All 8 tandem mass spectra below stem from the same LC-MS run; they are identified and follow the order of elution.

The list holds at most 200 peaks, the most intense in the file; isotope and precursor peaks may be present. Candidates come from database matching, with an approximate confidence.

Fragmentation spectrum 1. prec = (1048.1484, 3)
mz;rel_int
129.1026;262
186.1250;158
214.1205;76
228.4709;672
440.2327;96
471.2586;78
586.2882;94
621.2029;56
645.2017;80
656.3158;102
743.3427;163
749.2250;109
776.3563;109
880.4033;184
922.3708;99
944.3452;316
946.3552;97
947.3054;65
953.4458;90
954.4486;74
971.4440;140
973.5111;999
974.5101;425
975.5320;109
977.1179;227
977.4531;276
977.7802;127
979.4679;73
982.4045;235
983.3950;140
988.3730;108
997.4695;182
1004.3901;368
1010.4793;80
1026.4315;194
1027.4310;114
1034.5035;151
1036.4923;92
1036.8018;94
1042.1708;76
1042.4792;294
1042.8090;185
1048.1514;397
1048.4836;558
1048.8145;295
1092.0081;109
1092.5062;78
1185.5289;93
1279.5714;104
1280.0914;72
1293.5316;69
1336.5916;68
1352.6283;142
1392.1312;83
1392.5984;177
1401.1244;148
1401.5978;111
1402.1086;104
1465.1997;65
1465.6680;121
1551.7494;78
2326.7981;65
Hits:
1. NVKEDSTADDSKDSVAQGTTNVHSSEHAGR [90%]
Mods: none
Chemical formula: C124H200N42O54
Error: +1.2 ppm
Bonds covered: 13 of 29
Neutral mass: 3141.423 Da
Peak assignments:
  186.1250 a2
  214.1205 b2
  440.2327 y4
  471.2586 b4
  586.2882 b5
  656.3158 y6
  743.3427 y7
  776.3563 y15++
  880.4033 y8
  977.1179 y28+++
  977.4531 y28+++ 13C
  977.7802 y28+++ 13C2
  979.4679 y9
  1034.5035 y20++
  1042.4792 p-NH3+++
  1042.8090 p-NH3+++ 13C
  1048.1514 p+++
  1048.4836 p+++ 13C
  1048.8145 p+++ 13C2
  1092.0081 y21++
  1092.5062 y21++ 13C
  1336.5916 y26++
  1352.6283 y13
  1392.1312 y27-H2O++
  1392.5984 y27-NH3++
  1401.1244 y27++
  1551.7494 y15

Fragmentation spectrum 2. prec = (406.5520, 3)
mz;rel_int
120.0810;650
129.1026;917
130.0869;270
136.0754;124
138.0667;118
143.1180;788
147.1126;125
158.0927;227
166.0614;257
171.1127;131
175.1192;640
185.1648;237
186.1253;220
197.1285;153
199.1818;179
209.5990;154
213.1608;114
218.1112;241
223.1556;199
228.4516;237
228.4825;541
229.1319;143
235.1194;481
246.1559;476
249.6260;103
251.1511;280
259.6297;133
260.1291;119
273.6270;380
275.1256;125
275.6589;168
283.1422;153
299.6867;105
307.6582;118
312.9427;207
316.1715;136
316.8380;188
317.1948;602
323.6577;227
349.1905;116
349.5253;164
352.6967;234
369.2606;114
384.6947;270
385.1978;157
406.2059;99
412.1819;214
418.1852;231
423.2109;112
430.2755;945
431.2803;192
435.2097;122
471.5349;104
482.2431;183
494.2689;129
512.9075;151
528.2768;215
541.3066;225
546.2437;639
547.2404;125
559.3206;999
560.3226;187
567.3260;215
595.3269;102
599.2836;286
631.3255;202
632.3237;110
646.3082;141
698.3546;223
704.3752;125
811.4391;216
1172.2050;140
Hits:
1. M(ox)RNQLELAAR [99%]
Mods: oxidation on M1
Chemical formula: C49H88N18O16S
Error: -0.4 ppm
Bonds covered: 7 of 9
Neutral mass: 1216.634 Da
Peak assignments:
  158.0927 y1-NH3
  175.1192 y1
  209.5990 b3++
  229.1319 y2-NH3
  246.1559 y2
  273.6270 b4++
  317.1948 y3
  418.1852 b3
  430.2755 y4
  431.2803 y4 13C
  541.3066 y5-H2O
  546.2437 b4
  559.3206 y5
  560.3226 y5 13C

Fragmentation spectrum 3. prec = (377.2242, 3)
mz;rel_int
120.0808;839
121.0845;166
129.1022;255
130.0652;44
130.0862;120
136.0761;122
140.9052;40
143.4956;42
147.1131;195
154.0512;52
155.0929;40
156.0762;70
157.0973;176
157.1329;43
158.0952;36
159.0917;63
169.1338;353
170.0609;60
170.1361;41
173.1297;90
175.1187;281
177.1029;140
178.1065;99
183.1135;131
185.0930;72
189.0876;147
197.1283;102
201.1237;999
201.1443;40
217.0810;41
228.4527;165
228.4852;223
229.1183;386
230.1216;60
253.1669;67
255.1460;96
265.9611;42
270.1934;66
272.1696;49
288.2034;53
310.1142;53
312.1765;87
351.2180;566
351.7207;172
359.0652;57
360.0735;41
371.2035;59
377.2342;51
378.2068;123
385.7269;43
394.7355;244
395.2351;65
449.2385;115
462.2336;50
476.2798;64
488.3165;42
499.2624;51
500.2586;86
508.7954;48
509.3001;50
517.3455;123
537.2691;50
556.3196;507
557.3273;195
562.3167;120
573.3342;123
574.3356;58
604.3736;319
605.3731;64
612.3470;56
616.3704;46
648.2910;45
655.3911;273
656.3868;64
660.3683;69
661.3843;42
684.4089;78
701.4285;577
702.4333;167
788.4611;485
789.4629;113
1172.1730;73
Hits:
1. IDISPSTLRK [99%]
Mods: none
Chemical formula: C49H88N14O16
Error: +0.4 ppm
Bonds covered: 7 of 9
Neutral mass: 1128.651 Da
Peak assignments:
  129.1022 y1-H2O
  130.0862 y1-NH3
  147.1131 y1
  157.0973 SP-CO internal
  185.0930 SP internal
  189.0876 ST internal
  201.1237 a2
  229.1183 b2
  230.1216 b2 13C
  270.1934 LR internal
  351.2180 y6++
  351.7207 y6++ 13C
  385.7269 y7-H2O++
  394.7355 y7++
  395.2351 y7++ 13C
  508.7954 y9++
  509.3001 y9++ 13C
  517.3455 y4
  604.3736 y5
  605.3731 y5 13C
  684.4089 y6-NH3
  701.4285 y6
  702.4333 y6 13C
  788.4611 y7
  789.4629 y7 13C

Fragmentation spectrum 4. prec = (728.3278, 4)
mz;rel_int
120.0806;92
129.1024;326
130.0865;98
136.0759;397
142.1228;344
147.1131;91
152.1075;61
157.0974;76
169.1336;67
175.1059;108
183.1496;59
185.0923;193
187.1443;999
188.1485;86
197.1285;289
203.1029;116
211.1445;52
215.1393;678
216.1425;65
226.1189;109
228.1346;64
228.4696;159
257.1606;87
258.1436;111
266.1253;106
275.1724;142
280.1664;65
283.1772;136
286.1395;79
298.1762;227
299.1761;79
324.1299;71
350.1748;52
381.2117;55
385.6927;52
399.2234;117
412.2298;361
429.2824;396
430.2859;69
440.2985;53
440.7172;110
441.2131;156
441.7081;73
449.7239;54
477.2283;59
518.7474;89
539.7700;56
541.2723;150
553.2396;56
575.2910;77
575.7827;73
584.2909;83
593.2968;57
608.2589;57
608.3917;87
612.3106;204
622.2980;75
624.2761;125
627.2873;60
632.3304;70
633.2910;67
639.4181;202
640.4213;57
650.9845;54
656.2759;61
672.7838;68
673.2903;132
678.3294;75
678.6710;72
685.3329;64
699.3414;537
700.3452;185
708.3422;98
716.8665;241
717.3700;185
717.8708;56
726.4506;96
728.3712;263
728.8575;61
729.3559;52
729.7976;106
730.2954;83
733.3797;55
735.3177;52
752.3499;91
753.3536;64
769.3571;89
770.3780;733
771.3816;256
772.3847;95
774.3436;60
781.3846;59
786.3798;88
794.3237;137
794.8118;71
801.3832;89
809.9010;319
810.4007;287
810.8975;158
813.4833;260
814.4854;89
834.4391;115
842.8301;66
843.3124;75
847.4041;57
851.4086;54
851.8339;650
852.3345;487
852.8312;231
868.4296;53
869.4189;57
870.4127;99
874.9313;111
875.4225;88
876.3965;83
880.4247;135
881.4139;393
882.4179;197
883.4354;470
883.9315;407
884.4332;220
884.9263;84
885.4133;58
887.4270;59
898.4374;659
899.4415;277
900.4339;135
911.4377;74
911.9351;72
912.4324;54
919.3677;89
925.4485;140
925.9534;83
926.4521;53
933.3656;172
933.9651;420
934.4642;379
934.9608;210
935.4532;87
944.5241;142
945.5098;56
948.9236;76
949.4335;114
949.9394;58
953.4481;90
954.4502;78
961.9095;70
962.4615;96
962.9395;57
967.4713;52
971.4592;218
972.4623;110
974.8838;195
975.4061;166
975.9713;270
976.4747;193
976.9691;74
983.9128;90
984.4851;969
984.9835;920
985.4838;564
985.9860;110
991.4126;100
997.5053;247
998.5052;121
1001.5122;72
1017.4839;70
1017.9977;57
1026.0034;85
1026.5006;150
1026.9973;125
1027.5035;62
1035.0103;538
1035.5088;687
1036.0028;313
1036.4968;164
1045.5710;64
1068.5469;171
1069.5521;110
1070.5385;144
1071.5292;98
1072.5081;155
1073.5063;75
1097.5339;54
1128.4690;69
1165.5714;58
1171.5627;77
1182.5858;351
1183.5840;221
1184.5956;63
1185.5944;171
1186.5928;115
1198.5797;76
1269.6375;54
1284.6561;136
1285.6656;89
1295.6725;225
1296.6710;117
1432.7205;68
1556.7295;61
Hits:
1. GRLDSSEMDHSENEDYTMSSPLPGKK [90%]
Mods: none
Chemical formula: C119H188N34O47S2
Error: +0.5 ppm
Bonds covered: 14 of 25
Neutral mass: 2909.282 Da
Peak assignments:
  129.1024 y1-H2O
  130.0865 y1-NH3
  136.0759 Imm-Y
  147.1131 y1
  429.2824 y4
  430.2859 y4 13C
  608.2589 b11++
  639.4181 y6
  640.4213 y6 13C
  672.7838 b12++
  726.4506 y7
  794.3237 b14++
  813.4833 y8
  814.4854 y8 13C
  842.8301 b15-H2O++
  851.8339 b15++
  852.3345 b15++ 13C
  852.8312 b15++ 13C2
  876.3965 b8
  933.3656 b16++
  944.5241 y9
  974.8838 b17-H2O++
  991.4126 b9
  1045.5710 y10
  1128.4690 b10
Probable co-eluting peptide: ITTTFGEHLNAVQASAEHQK [z=3] - b2 215.1393, y2 275.1724, y3 412.2298, y4 541.2723, y5 612.3106, y6 699.3414, y7 770.3780, b8 887.4270, y8 898.4374, y9 997.5053, y10 1068.5469, y11 1182.5858, b11 1185.5944, b12 1284.6561, y12 1295.6725, y13 1432.7205

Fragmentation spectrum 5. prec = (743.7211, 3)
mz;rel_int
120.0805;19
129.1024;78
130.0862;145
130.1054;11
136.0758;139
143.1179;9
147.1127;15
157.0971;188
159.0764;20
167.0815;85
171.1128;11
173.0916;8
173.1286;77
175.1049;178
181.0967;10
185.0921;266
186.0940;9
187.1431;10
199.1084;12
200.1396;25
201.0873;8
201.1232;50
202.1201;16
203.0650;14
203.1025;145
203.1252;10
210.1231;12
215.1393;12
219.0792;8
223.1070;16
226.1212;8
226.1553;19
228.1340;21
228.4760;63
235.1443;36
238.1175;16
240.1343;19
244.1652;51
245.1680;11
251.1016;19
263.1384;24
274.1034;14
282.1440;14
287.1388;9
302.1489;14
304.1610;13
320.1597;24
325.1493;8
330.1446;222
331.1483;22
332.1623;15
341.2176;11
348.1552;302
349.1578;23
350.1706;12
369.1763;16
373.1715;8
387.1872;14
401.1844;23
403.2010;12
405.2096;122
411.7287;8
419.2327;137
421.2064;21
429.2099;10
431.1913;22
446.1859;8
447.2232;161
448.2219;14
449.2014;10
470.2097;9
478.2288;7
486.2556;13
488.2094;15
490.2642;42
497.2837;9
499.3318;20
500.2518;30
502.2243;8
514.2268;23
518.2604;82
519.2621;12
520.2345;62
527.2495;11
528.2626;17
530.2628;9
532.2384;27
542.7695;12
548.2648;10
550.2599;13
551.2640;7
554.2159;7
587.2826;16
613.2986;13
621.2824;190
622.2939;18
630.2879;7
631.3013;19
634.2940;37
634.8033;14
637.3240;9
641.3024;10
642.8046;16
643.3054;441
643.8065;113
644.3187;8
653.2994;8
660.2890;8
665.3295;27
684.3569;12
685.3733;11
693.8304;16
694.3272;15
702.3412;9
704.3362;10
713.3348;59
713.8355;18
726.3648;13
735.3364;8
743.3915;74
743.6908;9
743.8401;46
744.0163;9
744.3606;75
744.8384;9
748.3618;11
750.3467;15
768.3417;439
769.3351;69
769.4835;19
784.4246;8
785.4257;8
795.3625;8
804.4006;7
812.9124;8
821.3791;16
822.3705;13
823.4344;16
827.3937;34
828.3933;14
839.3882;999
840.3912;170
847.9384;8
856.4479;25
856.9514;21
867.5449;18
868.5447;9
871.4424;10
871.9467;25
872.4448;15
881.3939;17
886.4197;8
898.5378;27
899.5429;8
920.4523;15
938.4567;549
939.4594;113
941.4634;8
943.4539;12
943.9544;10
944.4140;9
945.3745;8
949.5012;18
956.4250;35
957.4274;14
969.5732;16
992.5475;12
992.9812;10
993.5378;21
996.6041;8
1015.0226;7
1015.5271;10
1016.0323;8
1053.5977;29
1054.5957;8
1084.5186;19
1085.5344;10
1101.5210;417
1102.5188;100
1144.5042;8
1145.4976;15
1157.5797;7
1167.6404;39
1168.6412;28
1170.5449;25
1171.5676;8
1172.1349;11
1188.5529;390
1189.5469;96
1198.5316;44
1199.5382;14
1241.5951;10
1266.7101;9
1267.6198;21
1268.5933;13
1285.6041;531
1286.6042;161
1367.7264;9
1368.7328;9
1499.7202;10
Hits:
1. SLMSVSGAETVNGEVPATPVKR [90%]
Mods: none
Chemical formula: C94H161N27O33S
Error: -2.5 ppm
Bonds covered: 9 of 21
Neutral mass: 2228.141 Da
Peak assignments:
  173.1286 a2
  201.1232 b2
  332.1623 b3
  401.1844 b4-H2O
  490.2642 a5
  499.3318 y4
  500.2518 b5-H2O
  518.2604 b5
  519.2621 b5 13C
  587.2826 b6-H2O
  784.4246 y15++
  847.9384 y17-NH3++
  856.4479 y17++
  856.9514 y17++ 13C
  867.5449 y8
  868.5447 y8 13C
  949.5012 y19++
  1015.0226 y20++
  1015.5271 y20++ 13C
  1016.0323 y20++ 13C2
  1053.5977 y10
  1054.5957 y10 13C
  1167.6404 y11
  1168.6412 y11 13C
  1266.7101 y12

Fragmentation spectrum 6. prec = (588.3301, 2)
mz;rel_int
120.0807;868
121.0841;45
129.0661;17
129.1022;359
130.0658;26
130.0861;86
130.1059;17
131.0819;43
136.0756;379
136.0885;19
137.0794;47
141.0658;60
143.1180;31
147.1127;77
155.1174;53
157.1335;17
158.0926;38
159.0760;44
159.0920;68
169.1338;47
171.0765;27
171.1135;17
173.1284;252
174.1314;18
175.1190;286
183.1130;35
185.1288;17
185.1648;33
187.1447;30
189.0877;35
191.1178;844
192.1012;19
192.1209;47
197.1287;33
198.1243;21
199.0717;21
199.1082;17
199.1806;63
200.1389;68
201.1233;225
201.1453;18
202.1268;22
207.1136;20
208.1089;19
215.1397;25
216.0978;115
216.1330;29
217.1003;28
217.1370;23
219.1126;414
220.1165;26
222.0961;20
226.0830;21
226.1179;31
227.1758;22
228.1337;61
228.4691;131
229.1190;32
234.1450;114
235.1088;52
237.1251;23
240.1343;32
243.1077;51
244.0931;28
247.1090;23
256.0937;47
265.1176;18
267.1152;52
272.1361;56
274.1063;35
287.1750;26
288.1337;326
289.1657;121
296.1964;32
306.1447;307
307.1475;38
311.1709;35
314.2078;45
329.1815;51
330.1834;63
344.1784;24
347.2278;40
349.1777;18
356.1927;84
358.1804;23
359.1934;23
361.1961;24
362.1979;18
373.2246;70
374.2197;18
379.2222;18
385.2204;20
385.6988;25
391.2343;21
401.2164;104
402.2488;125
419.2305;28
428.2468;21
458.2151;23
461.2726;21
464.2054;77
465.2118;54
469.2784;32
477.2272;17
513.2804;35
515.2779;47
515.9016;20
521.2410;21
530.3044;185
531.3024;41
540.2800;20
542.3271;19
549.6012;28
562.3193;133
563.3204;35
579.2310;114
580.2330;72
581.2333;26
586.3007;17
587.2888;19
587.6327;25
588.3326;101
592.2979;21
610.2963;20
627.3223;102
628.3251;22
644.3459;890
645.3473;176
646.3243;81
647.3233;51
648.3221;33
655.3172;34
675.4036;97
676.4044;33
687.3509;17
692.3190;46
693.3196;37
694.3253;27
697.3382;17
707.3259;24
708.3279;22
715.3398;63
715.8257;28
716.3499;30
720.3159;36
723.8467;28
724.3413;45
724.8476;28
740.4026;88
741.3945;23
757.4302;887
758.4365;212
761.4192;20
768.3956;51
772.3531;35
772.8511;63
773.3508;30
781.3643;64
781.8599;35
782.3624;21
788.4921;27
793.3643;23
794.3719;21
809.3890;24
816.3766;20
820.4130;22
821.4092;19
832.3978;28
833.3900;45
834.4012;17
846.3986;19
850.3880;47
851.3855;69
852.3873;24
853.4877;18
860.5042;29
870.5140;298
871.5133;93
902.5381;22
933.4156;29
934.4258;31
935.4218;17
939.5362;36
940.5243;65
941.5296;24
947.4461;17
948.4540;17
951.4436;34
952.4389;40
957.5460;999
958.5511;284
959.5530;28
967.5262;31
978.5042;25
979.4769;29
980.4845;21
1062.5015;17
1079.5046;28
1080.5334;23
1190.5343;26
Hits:
1. AFSLLNQLNR [99%]
Mods: none
Chemical formula: C52H86N16O15
Error: -0.2 ppm
Bonds covered: 7 of 9
Neutral mass: 1174.646 Da
Peak assignments:
  120.0807 Imm-F
  121.0841 Imm-F 13C
  158.0926 y1-NH3
  173.1284 SL-CO internal
  174.1314 SL-CO internal 13C
  175.1190 y1
  183.1130 SL-H2O internal
  191.1178 a2
  192.1209 a2 13C
  199.1806 LL-CO internal
  200.1389 LN-CO internal
  201.1233 SL internal
  202.1268 SL internal 13C
  207.1136 FS-CO internal
  219.1126 b2
  220.1165 b2 13C
  227.1758 LL internal
  228.1337 LN internal
  235.1088 FS internal
  243.1077 NQ internal
  272.1361 y2-NH3
  288.1337 b3-H2O
  296.1964 SLL-H2O internal
  306.1447 b3
  307.1475 b3 13C
  314.2078 SLL internal
  356.1927 LNQ internal
  379.2222 y6++
  385.2204 y3-NH3
  391.2343 a4
  401.2164 b4-H2O
  402.2488 y3
  419.2305 b4
  428.2468 SLLN internal
  461.2726 FSLL internal
  469.2784 LLNQ internal
  513.2804 y4-NH3
  530.3044 y4
  588.3326 p++
  627.3223 y5-NH3
  628.3251 y5-NH3 13C
  644.3459 y5
  645.3473 y5 13C
  740.4026 y6-NH3
  757.4302 y6
  758.4365 y6 13C
  853.4877 y7-NH3
  870.5140 y7
  871.5133 y7 13C
  939.5362 y8-H2O
  940.5243 y8-NH3
  941.5296 y8-NH3 13C
  957.5460 y8
  958.5511 y8 13C
  959.5530 y8 13C2
Probable co-eluting peptide: KGTDIMYTGTLDCWR [z=3] - y2 361.1961, y3 464.2054, y4 579.2310, b6 646.3243, y5 692.3190, y6 793.3643, b7 809.3890, y7 850.3880

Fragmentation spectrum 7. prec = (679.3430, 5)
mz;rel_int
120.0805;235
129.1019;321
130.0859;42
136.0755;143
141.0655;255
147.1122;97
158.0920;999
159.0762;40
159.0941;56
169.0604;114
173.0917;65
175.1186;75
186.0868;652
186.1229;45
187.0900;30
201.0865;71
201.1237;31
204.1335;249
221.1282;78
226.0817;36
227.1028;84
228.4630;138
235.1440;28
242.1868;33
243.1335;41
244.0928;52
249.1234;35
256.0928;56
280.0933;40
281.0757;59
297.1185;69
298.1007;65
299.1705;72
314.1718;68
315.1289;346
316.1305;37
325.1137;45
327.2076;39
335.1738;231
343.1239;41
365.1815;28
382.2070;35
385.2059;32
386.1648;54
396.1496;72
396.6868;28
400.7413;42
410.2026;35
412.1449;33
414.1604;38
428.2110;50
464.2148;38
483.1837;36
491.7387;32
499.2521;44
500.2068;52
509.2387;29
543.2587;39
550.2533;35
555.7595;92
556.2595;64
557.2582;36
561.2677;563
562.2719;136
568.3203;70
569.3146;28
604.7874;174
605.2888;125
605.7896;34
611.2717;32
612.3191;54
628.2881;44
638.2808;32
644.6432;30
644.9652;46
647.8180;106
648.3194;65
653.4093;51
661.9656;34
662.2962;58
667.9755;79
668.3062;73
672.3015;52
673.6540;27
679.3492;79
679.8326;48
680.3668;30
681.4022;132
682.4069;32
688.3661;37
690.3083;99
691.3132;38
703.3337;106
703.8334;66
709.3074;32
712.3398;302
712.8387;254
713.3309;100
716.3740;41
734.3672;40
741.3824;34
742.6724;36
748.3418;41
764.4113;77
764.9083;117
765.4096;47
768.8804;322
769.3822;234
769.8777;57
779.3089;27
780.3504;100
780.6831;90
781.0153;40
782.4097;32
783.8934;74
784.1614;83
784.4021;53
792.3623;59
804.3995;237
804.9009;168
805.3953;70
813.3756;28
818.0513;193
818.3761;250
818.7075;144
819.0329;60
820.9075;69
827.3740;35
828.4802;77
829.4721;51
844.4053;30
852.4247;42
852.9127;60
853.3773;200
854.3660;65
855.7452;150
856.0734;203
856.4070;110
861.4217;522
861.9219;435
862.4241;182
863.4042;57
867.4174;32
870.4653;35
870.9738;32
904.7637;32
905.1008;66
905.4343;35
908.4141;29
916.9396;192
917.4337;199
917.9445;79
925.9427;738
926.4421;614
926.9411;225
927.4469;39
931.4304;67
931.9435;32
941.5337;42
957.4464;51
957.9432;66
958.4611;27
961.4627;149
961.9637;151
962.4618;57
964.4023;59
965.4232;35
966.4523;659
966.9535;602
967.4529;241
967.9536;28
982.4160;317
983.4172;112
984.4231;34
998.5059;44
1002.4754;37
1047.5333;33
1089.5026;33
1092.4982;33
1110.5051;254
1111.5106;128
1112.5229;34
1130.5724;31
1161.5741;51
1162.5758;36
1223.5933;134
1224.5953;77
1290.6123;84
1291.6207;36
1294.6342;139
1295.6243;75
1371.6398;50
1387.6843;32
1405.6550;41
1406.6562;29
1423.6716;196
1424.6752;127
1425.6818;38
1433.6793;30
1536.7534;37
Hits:
1. LSRPNIFILNNRWDASASEPEYMEEVRR [90%]
Mods: none
Chemical formula: C148H230N44O46S
Error: +1.6 ppm
Bonds covered: 13 of 27
Neutral mass: 3391.679 Da
Peak assignments:
  120.0805 Imm-F
  136.0755 Imm-Y
  158.0920 y1-NH3
  159.0941 y1-NH3 13C
  175.1186 y1
  201.1237 b2
  410.2026 y6++
  491.7387 y7++
  568.3203 b5
  604.7874 y9++
  605.2888 y9++ 13C
  605.7896 y9++ 13C2
  653.4093 a6
  681.4022 b6
  682.4069 b6 13C
  688.3661 y5
  748.3418 y12++
  780.3504 y19+++
  780.6831 y19+++ 13C
  781.0153 y19+++ 13C2
  804.3995 b21+++
  818.0513 y20+++
  827.3740 y14++
  828.4802 b7
  855.7452 y21+++
  856.0734 y21+++ 13C
  856.4070 y21+++ 13C2
  870.4653 b14++
  870.9738 b14++ 13C
  904.7637 y22+++
  905.1008 y22+++ 13C
  905.4343 y22+++ 13C2

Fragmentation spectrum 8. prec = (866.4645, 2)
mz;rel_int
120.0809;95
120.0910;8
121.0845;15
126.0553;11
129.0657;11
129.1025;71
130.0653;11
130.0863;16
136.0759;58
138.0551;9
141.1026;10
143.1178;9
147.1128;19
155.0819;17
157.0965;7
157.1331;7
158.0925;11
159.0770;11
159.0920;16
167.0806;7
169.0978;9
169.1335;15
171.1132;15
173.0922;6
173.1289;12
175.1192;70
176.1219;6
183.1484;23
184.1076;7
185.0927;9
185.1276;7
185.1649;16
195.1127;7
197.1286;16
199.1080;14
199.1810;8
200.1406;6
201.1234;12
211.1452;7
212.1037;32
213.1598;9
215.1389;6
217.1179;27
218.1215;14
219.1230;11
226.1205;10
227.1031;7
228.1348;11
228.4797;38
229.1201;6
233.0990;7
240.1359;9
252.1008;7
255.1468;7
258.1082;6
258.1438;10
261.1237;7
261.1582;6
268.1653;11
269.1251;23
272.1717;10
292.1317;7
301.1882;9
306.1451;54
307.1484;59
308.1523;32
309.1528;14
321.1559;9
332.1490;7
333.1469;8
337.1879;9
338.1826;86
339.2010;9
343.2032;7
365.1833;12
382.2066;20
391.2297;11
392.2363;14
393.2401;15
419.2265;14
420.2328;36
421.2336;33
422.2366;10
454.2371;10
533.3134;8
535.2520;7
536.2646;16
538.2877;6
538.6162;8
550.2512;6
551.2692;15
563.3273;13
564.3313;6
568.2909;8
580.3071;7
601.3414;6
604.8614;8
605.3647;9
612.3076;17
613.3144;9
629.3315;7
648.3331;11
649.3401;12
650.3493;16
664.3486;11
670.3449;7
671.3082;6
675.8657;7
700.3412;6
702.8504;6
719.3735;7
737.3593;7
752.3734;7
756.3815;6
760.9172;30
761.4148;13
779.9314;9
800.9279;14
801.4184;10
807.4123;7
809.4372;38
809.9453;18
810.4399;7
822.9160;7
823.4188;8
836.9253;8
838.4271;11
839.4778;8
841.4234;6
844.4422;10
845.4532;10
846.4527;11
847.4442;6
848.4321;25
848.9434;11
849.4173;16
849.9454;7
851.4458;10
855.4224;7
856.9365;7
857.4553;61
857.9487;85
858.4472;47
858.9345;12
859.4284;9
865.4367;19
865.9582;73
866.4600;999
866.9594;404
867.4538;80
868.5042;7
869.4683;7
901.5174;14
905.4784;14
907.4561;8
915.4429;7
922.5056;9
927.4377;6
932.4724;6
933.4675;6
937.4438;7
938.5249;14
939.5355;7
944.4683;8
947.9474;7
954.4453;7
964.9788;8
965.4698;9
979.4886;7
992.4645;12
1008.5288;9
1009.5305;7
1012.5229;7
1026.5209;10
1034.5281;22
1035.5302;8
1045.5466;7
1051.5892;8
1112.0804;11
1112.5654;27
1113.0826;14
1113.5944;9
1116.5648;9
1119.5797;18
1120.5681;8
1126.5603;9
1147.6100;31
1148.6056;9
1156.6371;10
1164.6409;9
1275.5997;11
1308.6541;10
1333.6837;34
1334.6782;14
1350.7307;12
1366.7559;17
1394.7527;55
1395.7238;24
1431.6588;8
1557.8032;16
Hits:
1. NPGLWLESVRLEYR [99%]
Mods: none
Chemical formula: C79H122N22O22
Error: +2.3 ppm
Bonds covered: 9 of 13
Neutral mass: 1730.914 Da
Peak assignments:
  136.0759 Imm-Y
  158.0925 y1-NH3
  159.0920 Imm-W
  175.1192 y1
  176.1219 y1 13C
  184.1076 a2
  212.1037 b2
  252.1008 b3-NH3
  268.1653 PGL internal
  269.1251 b3
  321.1559 y2-NH3
  338.1826 y2
  365.1833 b4-NH3
  382.2066 b4
  551.2692 b5-NH3
  568.2909 b5
  580.3071 y4
  664.3486 b6-NH3
  675.8657 y10++
  719.3735 y5-NH3
  760.9172 y12++
  761.4148 y12++ 13C
  800.9279 y13-NH3++
  809.4372 y13++
  809.9453 y13++ 13C
  810.4399 y13++ 13C2
  857.4553 p-H2O++
  857.9487 p-NH3++
  858.4472 p-NH3++ 13C
  866.4600 p++
  866.9594 p++ 13C
  867.4538 p++ 13C2
  905.4784 y7-NH3
  922.5056 y7
  979.4886 b9-NH3
  1034.5281 y8-NH3
  1035.5302 y8-NH3 13C
  1147.6100 y9-NH3
  1148.6056 y9-NH3 13C
  1164.6409 y9
  1333.6837 y10-NH3
  1334.6782 y10-NH3 13C
  1350.7307 y10
  1366.7559 a12
  1394.7527 b12
  1557.8032 b13

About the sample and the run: Organism(s): Homo sapiens. Experimental condition: strain: HEK-293T; material: nuclear extract; extract: mNeonGreen-Trap immunoprecipitation. The proteins had been digested by trypsin. Tandem mass spectra were obtained on Orbitrap Exploris 480 by means of HCD fragmentation.